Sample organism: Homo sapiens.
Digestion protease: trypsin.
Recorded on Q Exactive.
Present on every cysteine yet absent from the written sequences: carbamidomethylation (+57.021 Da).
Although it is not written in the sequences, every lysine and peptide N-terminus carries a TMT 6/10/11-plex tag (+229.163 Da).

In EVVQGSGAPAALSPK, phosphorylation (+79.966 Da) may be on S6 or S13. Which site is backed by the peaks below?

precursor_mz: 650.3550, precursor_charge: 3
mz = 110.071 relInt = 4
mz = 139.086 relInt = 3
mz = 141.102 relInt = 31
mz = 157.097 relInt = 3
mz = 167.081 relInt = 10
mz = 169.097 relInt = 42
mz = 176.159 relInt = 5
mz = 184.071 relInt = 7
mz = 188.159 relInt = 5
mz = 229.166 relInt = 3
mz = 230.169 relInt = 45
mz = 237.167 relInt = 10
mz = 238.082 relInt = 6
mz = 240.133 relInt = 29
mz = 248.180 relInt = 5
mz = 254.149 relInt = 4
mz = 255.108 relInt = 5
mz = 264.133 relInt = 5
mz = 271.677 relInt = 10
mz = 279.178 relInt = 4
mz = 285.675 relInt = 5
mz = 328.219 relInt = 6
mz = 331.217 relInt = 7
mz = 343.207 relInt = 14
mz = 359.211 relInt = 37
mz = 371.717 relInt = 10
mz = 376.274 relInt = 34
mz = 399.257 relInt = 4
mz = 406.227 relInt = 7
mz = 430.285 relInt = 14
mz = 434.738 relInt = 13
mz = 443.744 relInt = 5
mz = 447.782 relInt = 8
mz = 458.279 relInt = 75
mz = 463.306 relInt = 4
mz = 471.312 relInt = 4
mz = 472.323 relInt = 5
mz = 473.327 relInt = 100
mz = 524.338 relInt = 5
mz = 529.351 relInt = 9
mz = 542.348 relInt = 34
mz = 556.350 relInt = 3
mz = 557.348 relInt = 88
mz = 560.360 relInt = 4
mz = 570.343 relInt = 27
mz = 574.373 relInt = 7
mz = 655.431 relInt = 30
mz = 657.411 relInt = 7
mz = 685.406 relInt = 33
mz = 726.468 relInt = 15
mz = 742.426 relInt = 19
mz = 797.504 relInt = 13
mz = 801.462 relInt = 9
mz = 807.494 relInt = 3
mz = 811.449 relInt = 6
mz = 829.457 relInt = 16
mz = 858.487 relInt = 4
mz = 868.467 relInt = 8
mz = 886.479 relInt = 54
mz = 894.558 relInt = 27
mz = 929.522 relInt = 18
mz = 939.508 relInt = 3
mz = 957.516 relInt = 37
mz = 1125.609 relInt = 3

Checked against b6 at 829.457, b7 at 886.479 and b8 at 957.516: S13 fits, no fit for S6. The modification lies on S13, hence EVVQGSGAPAALS[Phospho]PK.

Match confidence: confident, 99%
Annotated peaks: internal AP-CO (141.102), internal AP (169.097), whole tag (230.169), y2 2+ (237.167), internal APA (240.133), y3-H3PO4 2+ (271.677), y4-H3PO4 2+ (328.219), a1 (331.217), b1 (359.211), y1 (376.274), y6-H3PO4 2+ (399.257), a2 (430.285), y7-H3PO4 2+ (447.782), b2 (458.279), y2 (473.327), a3 (529.351), y3-H3PO4 (542.348), b3 (557.348), y4-H3PO4 (655.431), a4 (657.411), b4 (685.406), y5-H3PO4 (726.468), b5 (742.426), y6-H3PO4 (797.504), a6 (801.462), b6-H2O (811.449), b6 (829.457), a7 (858.487), b7-H2O (868.467), b7 (886.479), y7-H3PO4 (894.558), a8 (929.522), b8-H2O (939.508), b8 (957.516), b10 (1125.609)